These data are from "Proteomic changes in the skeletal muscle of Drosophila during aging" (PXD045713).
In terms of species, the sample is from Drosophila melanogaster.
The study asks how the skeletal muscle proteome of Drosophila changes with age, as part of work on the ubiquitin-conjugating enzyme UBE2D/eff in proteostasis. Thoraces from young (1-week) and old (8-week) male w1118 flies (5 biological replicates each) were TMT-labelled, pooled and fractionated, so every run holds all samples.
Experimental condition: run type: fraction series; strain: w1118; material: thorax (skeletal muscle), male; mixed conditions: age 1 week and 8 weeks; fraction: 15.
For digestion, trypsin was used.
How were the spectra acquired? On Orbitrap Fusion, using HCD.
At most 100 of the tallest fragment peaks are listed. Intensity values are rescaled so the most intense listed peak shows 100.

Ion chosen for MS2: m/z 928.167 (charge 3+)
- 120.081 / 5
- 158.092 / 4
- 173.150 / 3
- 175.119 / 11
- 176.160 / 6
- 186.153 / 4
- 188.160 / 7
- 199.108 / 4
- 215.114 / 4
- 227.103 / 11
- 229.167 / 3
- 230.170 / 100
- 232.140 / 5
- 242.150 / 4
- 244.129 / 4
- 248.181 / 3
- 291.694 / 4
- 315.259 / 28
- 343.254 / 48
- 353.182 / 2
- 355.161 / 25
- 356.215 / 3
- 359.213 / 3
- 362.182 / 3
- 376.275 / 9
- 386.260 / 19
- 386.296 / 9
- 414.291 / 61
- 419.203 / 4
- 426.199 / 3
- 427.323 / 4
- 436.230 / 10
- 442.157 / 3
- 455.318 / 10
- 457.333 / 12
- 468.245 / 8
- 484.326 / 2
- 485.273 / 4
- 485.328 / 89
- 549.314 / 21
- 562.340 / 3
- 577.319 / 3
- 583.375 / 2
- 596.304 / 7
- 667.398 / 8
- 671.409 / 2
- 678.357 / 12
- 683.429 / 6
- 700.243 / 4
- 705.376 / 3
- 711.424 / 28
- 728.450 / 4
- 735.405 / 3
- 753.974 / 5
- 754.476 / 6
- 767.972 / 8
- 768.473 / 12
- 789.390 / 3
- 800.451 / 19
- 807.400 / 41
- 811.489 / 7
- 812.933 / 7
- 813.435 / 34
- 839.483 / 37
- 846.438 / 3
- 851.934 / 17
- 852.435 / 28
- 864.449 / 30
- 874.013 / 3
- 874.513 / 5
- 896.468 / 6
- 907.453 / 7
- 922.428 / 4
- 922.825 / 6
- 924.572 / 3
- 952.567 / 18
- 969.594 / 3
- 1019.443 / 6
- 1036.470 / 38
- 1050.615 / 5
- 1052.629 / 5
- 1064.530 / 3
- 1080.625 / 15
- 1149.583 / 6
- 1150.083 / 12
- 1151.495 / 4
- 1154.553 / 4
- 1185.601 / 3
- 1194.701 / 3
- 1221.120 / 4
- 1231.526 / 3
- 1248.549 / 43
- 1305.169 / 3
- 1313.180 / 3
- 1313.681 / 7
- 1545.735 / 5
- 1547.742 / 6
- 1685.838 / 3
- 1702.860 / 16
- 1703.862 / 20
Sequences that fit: {"(+229.16)-LAAPEQLQPK(+229.16)PDNDEELGFGR": 0.99}
Modifications: a TMT 6/10/11-plex tag on the N-terminus and a TMT 6/10/11-plex tag on K10
Formula: C117[13C]8H198N30[15N]2O39
Explained intensity: 79%
Cleavages seen: 17 of 20
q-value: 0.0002
Protein match: Branched-chain-amino-acid aminotransferase (Bcat, Q9VYD5)
Order not fixed by the main ion series: P4-E5, P9-K10, G18-F19
Annotation:
120.081: Imm-F
158.092: y1-NH3
175.119: y1
199.108: PE-CO internal
215.114: y2-NH3
227.103: PE internal
230.170: intact tag
232.140: y2
242.150: QL internal
315.259: a1
343.254: b1
355.161: PEQ internal
362.182: y3-NH3
386.296: a2
414.291: b2
419.203: y4-NH3
426.199: APEQ internal
427.323: PK(+229.16)-CO internal
436.230: y4
442.157: PDND internal
455.318: PK(+229.16) internal
457.333: a3
468.245: PEQL internal
485.328: b3
549.314: y5
583.375: QPK(+229.16) internal
596.304: PEQLQ internal
667.398: PK(+229.16)PD internal
678.357: y6
683.429: a5
700.243: PDNDEE internal
711.424: b5
767.972: b10++
768.473: b10++ isotope
789.390: y7-H2O
807.400: y7
811.489: a6
839.483: b6
851.934: y13++
852.435: y13++ isotope
874.013: b12++
874.513: b12++ isotope
896.468: PK(+229.16)PDND internal
907.453: y14-NH3++
922.428: y8
924.572: a7
952.567: b7
1019.443: y9-NH3
1036.470: y9
1052.629: a8
1080.625: b8
1149.583: y18++
1150.083: y18++ isotope
1151.495: y10
1231.526: y11-NH3
1248.549: y11
1685.838: y13-NH3
1702.860: y13
1703.862: y13 isotope